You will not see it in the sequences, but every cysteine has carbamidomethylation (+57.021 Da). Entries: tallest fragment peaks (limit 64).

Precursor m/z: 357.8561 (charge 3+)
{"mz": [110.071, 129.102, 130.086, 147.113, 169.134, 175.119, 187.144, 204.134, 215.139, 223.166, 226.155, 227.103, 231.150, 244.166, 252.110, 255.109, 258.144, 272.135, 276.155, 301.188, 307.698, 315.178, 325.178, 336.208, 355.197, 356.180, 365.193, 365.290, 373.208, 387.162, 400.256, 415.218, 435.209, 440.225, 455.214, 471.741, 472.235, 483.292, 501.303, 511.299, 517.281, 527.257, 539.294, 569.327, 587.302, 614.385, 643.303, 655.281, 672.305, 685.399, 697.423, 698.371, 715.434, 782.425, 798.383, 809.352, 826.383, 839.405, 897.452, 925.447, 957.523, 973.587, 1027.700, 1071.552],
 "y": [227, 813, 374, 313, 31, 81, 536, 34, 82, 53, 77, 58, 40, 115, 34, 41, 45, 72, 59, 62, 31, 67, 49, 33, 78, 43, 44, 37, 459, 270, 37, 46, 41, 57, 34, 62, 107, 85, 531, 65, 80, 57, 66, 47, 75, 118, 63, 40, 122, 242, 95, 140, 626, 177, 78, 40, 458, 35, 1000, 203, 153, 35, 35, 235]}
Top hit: DRDERPGVK (0.99)
Mods: none
Theoretical neutral mass: 1070.5469 Da
Mass error: -0.4 ppm
Matched intensity: 46%
Backbone bonds with an ion: 5 of 8
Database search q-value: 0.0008
Precursor neutral mass: 1070.546 Da
Specificity: one end was not made by the enzyme
Order not fixed by the main ion series: D1-R2, E4-R5, P6-G7
Peak identities: 129.102: y1-H2O, 130.086: y1-NH3, 147.113: y1, 255.109: b2-NH3, 272.135: b2, 387.162: b3, 400.256: y4, 440.225: int. ERPG, 655.281: b5-NH3, 672.305: b5, 685.399: y6, 798.383: a7, 809.352: b7-NH3, 826.383: b7, 897.452: a8, 925.447: b8, 1071.552: p

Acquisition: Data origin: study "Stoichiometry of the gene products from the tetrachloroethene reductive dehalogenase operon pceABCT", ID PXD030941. The proteins had been digested by trypsin. Spectrometer: Orbitrap Exploris 480.